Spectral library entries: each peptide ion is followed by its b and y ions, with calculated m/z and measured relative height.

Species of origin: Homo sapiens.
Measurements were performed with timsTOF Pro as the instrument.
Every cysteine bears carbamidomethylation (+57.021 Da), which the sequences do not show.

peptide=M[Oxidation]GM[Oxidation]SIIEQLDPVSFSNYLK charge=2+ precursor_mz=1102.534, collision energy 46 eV
439.132 ... 100 b4
423.260 ... 87 y3
352.100 ... 75 b3
665.300 ... 68 b6
624.335 ... 63 y5
552.216 ... 53 b5
922.401 ... 53 b8
537.303 ... 50 y4
1035.485 ... 48 b9
1054.557 ... 47 y9
858.436 ... 44 y7
957.504 ... 36 y8
260.197 ... 35 y2
771.404 ... 24 y6
1150.512 ... 24 b10
1169.584 ... 22 y10
1410.726 ... 21 y12
1282.668 ... 20 y11
1346.633 ... 20 b12
794.342 ... 9 b7
1539.769 ... 9 y13

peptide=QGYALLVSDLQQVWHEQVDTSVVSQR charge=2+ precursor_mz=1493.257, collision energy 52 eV
349.151 ... 100 b3
1570.761 ... 51 y13
489.278 ... 50 y4
776.426 ... 50 y7
1669.829 ... 50 y14
745.424 ... 41 b7
675.378 ... 39 y6

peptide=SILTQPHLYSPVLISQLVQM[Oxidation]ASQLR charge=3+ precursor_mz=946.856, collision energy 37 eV
416.262 ... 100 y3
595.322 ... 90 y10++
948.493 ... 78 y8
288.203 ... 76 y2
721.366 ... 70 y6
946.038 ... 70 b17++
638.838 ... 67 y11++
781.951 ... 65 b14++
415.255 ... 61 b4
1276.183 ... 61 b23++
725.409 ... 53 b13++
751.922 ... 52 y13++
889.496 ... 49 b16++
503.294 ... 47 y4
1189.636 ... 47 y10
1212.657 ... 47 y21++
849.425 ... 46 y7
531.292 ... 43 y9++
825.467 ... 42 b15++
619.332 ... 41 b11++
570.806 ... 37 b10++
668.867 ... 37 b12++
995.572 ... 37 b18++
543.314 ... 36 b5
1168.638 ... 36 b21++
1389.752 ... 36 y12
1319.723 ... 34 y23++
1061.577 ... 32 y9
1336.726 ... 30 b12
1059.602 ... 28 b19++
1053.573 ... 25 b9
1140.605 ... 22 b10
574.331 ... 20 y5
1276.668 ... 20 y11
890.509 ... 19 b8
1449.810 ... 9 b13
1148.628 ... 8 y20++

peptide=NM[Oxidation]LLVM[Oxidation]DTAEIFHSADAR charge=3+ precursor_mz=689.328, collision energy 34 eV
789.865 ... 100 y14++
262.086 ... 95 b2
740.330 ... 92 y13++
246.156 ... 81 y2
402.193 ... 65 y7++
902.949 ... 62 y16++
375.170 ... 55 b3
609.299 ... 53 y11++
361.183 ... 51 y3
432.220 ... 49 y4
846.406 ... 49 y15++
488.254 ... 44 b4
656.311 ... 41 y6
1045.506 ... 40 y9
734.358 ... 38 b6
523.257 ... 36 y9++
803.379 ... 33 y7
1116.543 ... 32 y10
916.464 ... 30 y8
849.384 ... 29 b7
519.252 ... 28 y5
1332.618 ... 18 y12
587.322 ... 17 b5
666.813 ... 8 y12++

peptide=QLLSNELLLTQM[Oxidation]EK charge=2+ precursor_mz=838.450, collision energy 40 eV
911.520 ... 100 b8
652.297 ... 82 y5
765.381 ... 74 y6
551.249 ... 70 y4
355.234 ... 69 b3
685.352 ... 68 b6
423.191 ... 67 y3
798.436 ... 64 b7
878.465 ... 64 y7
242.150 ... 63 b2
991.549 ... 63 y8
1321.667 ... 63 y11
1434.751 ... 53 y12
442.266 ... 49 b4
1234.635 ... 31 y10
1120.592 ... 27 y9
1547.835 ... 27 y13
1024.604 ... 11 b9

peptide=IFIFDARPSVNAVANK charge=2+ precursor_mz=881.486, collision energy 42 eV
261.160 ... 100 b2
332.193 ... 57 y3
1055.596 ... 54 y10
863.477 ... 53 b7
502.298 ... 49 y5
374.244 ... 45 b3
431.261 ... 40 y4
261.156 ... 39 y2
960.530 ... 32 b8
899.495 ... 31 y9
616.341 ... 31 y6
1241.660 ... 31 y12
707.376 ... 30 b6
1126.633 ... 29 y11
1146.631 ... 26 b10
636.339 ... 19 b5
1260.674 ... 17 b11
1331.711 ... 10 b12

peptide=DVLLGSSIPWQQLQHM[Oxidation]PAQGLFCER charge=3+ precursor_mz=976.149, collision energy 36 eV
498.292 ... 100 b5
1128.046 ... 87 y18++
215.103 ... 86 b2
1071.504 ... 74 y17++
585.324 ... 74 b6
1232.128 ... 64 b22++
328.187 ... 64 b3
1009.512 ... 63 b18++
441.271 ... 46 b4
785.440 ... 43 b8
1300.131 ... 41 y22++
1243.589 ... 40 y21++
980.462 ... 34 y8
1356.673 ... 32 y23++
539.261 ... 28 y9++
611.261 ... 26 y4
1215.078 ... 26 y20++
672.356 ... 24 b7
929.938 ... 22 y15++
1171.562 ... 20 y19++
801.879 ... 18 y13++
1077.515 ... 15 y9
1068.572 ... 13 b10
781.366 ... 8 y6
1073.541 ... 7 b19++

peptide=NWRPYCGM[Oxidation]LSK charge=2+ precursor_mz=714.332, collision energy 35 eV
234.145 ... 100 y2
934.399 ... 76 b7
457.231 ... 62 b3
711.316 ... 60 y6
1081.434 ... 60 b8
1127.534 ... 50 y9
554.283 ... 39 b4
971.432 ... 36 y8
877.377 ... 34 b6
347.229 ... 30 y3
717.347 ... 15 b5
1194.518 ... 12 b9

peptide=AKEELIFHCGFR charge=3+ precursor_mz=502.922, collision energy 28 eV
823.367 ... 100 y6
539.240 ... 86 y4
676.298 ... 84 y5
654.314 ... 40 y10++
525.271 ... 34 y8++
200.139 ... 32 b2
338.653 ... 30 y5++
684.393 ... 27 b6
379.209 ... 27 y3
1049.535 ... 24 y8
589.792 ... 23 y9++
412.187 ... 23 y6++
936.451 ... 21 y7
322.187 ... 19 y2
468.729 ... 18 y7++
329.182 ... 14 b3
831.461 ... 13 b7
571.309 ... 11 b5
458.225 ... 8 b4
718.361 ... 6 y11++

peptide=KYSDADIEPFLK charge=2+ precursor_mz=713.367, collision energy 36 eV
504.318 ... 100 y4
260.197 ... 76 y2
1047.536 ... 75 y9
407.265 ... 71 y3
793.373 ... 69 b7
633.361 ... 57 y5
746.445 ... 56 y6
932.509 ... 54 y8
379.198 ... 51 b3
292.166 ... 50 b2
494.225 ... 50 b4
565.262 ... 50 b5
922.415 ... 45 b8
1134.568 ... 45 y10
1297.631 ... 38 y11
1166.536 ... 33 b10
861.472 ... 19 y7
1279.620 ... 19 b11
680.289 ... 18 b6

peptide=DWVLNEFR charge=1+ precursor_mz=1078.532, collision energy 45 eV
757.352 ... 100 b6
401.182 ... 81 b3
514.266 ... 81 b4
322.187 ... 79 y2
678.357 ... 72 y5
963.505 ... 66 y7
628.309 ... 59 b5
302.114 ... 34 b2

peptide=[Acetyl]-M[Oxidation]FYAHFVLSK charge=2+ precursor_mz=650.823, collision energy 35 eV
337.122 ... 100 b2
234.145 ... 97 y2
593.366 ... 89 y5
730.425 ... 84 y6
1111.594 ... 79 y9
708.281 ... 65 b5
855.349 ... 65 b6
571.222 ... 60 b4
801.462 ... 60 y7
347.229 ... 52 y3
954.418 ... 50 b7
446.297 ... 45 y4
1067.502 ... 43 b8
500.185 ... 41 b3
964.525 ... 24 y8
1154.534 ... 14 b9